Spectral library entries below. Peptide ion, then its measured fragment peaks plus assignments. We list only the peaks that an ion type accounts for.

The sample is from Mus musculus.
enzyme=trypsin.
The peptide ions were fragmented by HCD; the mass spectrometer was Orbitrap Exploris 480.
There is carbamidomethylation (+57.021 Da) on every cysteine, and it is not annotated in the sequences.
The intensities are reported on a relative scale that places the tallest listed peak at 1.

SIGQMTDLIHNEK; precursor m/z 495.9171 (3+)
110.072   0.31 "imm(H)"
129.102   0.21 "y1-18"
130.087   0.06 "y1-17"
147.113   0.12 "y1"
173.129   1.00 "a2"
201.123   0.24 "b2"
390.197   0.04 "y3"
527.258   0.20 "y4"
550.775   0.07 "y9(2+)"
606.295   0.06 "y10-17(2+)"
634.804   0.06 "y11-17(2+)"
640.341   0.09 "y5"
643.317   0.13 "y11(2+)"
753.432   0.08 "y6"
868.456   0.13 "y7"
969.505   0.20 "y8"
1100.547   0.17 "y9"
Assignment confidence: 99%